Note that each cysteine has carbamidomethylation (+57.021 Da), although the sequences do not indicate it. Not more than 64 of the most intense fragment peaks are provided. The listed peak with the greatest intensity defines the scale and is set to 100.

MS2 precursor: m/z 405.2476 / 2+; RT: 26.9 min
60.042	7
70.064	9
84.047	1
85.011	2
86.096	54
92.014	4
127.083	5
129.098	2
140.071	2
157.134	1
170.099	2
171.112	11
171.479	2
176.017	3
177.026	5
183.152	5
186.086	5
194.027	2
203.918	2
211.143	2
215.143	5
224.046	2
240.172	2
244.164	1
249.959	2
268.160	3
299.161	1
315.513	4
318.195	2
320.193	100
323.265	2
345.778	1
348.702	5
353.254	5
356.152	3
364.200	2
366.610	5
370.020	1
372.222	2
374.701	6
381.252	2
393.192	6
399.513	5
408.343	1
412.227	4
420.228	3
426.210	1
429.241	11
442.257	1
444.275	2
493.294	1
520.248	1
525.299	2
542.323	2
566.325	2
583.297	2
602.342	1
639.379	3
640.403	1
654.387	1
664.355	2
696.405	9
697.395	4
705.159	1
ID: LGPIGQPK
Assignment confidence: 0.98
Modifications: none; Matched intensity: 67%; Bonds covered: 6 of 7; Observed mass: 808.481 Da
Peaks accounted for:
immonium P: 70.064
immonium L/I: 86.096
b2+: 171.112
int. GQ: 186.086
int. PI: 211.143
a3+: 240.172
y2+: 244.164
b3+: 268.160
y6++: 320.193
y7++: 348.702
a4+: 353.254
y3+: 372.222
b4+: 381.252
y4+: 429.241
y5-NH3+: 525.299
y5+: 542.323
b6+: 566.325
y6+: 639.379
y7+: 696.405

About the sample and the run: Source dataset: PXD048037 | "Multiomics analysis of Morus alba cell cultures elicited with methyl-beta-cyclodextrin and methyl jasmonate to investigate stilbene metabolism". The biological source of the sample is Morus alba. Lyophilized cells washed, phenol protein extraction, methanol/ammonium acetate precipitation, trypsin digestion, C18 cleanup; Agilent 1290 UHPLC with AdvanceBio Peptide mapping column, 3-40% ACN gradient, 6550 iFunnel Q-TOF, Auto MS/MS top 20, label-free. Recorded for this sample: material: suspension culture cells; extract: total protein, phenol extraction, tryptic digest. Protein digestion was performed with trypsin. MS2 spectra: CID, acquired on 6550 iFunnel Q-TOF LC/MS.